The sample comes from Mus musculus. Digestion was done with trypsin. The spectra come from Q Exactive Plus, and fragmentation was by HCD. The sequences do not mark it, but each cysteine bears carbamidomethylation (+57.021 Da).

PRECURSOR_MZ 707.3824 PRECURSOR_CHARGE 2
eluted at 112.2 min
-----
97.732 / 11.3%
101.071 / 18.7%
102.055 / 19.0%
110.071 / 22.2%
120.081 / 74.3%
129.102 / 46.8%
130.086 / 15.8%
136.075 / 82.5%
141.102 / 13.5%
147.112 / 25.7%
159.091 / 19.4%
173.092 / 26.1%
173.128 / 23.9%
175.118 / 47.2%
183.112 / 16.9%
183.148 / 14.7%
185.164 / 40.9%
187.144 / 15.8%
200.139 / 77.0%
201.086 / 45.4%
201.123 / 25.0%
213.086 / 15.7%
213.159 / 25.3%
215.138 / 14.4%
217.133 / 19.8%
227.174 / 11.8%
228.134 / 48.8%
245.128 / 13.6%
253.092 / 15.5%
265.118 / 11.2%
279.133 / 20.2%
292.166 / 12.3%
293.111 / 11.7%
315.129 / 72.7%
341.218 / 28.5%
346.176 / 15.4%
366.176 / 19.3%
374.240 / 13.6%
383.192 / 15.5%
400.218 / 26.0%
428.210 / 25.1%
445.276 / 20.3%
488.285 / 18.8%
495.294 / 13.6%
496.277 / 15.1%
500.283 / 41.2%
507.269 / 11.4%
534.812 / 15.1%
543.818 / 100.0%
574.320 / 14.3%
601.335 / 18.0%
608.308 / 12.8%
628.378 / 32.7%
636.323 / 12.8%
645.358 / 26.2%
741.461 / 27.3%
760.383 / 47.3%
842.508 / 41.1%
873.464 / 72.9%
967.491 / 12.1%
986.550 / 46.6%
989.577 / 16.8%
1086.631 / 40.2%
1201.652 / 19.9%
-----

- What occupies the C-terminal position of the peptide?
  Lysine, symbol K.

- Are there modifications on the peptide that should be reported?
  The answer is no.

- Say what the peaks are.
  147.112 y1 +K; 374.240 y3 +NI; 445.276 y4 +A; 574.320 y5 +E; 645.358 y6 +A; 760.383 y7 +D; 873.464 y8 +L; 986.550 y9 +L; 201.086 b2 +AE; 315.129 b3 +N; 428.210 b4 +L; 129.102 y1-H2O; 130.086 y1-NH3; 173.092 a2; 400.218 a4; 341.218 NLL internal; 102.055 immonium E

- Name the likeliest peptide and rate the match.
  AENLLLDAEANIK
Estimated probability: 99%

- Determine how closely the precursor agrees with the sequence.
  The expected m/z is 707.3828, making the error -0.6 ppm.

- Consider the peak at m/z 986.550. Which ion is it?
  The signal at m/z 986.550 corresponds to y9, namely the last 9 residues (LLDAEANIK), charge 1+.

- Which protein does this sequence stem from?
  MAP/microtubule affinity-regulating kinase 4 (Mark4, Q8CIP4), residues 184 to 196.